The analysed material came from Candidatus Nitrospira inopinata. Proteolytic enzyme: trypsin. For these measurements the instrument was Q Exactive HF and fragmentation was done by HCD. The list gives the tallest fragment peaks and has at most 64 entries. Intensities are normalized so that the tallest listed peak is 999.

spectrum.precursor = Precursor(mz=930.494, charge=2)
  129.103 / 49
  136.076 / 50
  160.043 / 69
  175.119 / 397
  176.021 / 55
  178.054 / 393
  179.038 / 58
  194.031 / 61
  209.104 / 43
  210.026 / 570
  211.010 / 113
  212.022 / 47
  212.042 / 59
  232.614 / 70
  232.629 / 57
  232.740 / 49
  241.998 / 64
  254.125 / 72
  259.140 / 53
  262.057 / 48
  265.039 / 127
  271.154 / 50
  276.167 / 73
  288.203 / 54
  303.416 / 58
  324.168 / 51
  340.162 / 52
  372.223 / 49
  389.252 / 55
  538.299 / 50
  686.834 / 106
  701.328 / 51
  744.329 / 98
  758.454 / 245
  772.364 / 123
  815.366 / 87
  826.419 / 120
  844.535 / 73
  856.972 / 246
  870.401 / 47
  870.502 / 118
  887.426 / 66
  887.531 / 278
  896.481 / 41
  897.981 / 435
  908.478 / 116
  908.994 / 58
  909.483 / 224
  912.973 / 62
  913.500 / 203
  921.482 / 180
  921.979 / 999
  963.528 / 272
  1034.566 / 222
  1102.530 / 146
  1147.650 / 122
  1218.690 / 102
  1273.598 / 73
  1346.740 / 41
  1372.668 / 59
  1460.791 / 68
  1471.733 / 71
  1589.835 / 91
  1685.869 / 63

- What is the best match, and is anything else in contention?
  {"NRENQAIFEGNVVLTR": 0.99}

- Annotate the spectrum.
  921.979 precursor-NH3++ | 175.119 y1+ | 758.454 y7+ | 1034.566 y9+ | 921.482 precursor-H2O++ | 1102.530 b9+ | 1147.650 y10+ | 826.419 b7+ | 686.834 b12++ | 1218.690 y11+ | 1589.835 y14+ | 276.167 y2+ | 1273.598 b11+ | 254.125 b2-NH3+ | 1471.733 b13+ | 1460.791 y13+ | 1685.869 b15+ | 1372.668 b12+ | 389.252 y3+ | 259.140 y2-NH3+ | 271.154 b2+ | 372.223 y3-NH3+ | 1346.740 y12+

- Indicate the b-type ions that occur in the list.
  b2, b7, b9, b11, b12, b13 and b15.